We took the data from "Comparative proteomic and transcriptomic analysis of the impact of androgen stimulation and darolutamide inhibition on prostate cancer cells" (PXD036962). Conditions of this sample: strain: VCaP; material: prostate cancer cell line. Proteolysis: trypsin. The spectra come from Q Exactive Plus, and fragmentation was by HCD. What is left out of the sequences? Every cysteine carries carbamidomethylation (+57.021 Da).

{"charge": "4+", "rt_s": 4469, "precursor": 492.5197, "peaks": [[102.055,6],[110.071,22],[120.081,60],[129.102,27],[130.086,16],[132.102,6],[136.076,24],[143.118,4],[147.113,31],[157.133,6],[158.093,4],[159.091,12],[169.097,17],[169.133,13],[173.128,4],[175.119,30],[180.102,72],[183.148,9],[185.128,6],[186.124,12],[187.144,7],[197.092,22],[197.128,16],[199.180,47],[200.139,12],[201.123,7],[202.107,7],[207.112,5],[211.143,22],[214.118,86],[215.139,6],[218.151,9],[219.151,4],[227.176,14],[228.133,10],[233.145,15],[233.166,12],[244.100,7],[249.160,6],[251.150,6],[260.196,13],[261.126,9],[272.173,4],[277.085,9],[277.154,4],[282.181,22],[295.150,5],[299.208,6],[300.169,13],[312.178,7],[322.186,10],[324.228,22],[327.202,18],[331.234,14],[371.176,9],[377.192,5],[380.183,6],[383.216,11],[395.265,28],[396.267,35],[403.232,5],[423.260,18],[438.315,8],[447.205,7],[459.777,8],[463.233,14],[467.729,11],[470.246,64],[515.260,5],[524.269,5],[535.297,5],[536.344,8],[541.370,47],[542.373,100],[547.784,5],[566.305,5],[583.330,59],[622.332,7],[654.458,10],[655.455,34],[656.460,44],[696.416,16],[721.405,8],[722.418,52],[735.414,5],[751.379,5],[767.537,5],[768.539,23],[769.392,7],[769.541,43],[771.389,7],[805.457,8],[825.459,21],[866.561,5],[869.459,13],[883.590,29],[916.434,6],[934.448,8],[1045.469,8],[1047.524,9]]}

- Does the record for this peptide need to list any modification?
  Yes, specifically oxidation on M10.

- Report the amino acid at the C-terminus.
  Arginine, R.

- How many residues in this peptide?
  The peptide has 17 residues.

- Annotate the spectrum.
  102.055 → imm. E
110.071 → imm. H
120.081 → imm. F
158.093 → y1-NH3
175.119 → y1
199.180 → a2
227.176 → b2
295.150 → y2-NH3
312.178 → y2
322.186 → int. ALH
383.216 → y3
470.246 → y4
566.305 → y5-NH3
583.330 → y5
696.416 → y6
825.459 → y7

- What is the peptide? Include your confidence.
  LLALHNVSFM[Oxidation]ELLSAHR
Assignment confidence: 0.99
Not ruled out: n/a

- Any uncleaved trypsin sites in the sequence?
  Zero.

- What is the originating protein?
  Protein PML (PML, P29590), residues 797 to 813.